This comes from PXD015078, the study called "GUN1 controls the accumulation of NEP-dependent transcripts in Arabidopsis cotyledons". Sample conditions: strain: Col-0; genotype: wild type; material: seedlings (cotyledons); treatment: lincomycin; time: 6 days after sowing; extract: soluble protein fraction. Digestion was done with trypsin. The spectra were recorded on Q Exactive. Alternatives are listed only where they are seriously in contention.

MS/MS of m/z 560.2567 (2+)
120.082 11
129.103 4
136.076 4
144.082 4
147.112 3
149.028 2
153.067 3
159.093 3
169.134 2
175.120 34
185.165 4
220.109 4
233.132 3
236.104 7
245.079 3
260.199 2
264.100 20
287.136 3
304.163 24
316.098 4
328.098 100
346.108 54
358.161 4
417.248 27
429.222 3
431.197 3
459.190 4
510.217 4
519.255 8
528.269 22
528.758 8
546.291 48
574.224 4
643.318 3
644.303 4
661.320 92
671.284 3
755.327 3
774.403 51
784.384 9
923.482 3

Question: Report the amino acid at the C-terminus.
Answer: Arginine (R).

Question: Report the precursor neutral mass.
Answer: 1118.499 Da = 2 × (m/z − 1.00728).

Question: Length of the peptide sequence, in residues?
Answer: 9 residues long.

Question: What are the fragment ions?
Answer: {"y1 +R": 175.120, "y2 +E": 304.163, "y3 +I": 417.248, "y4 +E": 546.291, "y5 +D": 661.320, "y6 +L": 774.403, "b3 +(-17.03)-QSM(+15.99)": 346.108, "b4 +L": 459.190, "b5 +D": 574.224, "y2-17": 287.136, "b3-18": 328.098, "a4": 431.197, "DE internal": 245.079, "LDE internal": 358.161}

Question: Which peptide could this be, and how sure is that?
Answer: (-17.03)-QSM(+15.99)LDEIER
Probability: 99%

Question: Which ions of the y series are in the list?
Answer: y1, y2, y3, y4, y5 and y6.

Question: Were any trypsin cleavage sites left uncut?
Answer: No.

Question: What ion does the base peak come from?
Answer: The peak at m/z 328.098 comes from b3-18, that is, the first 3 residues (QSM), charge 1+ after loss of water.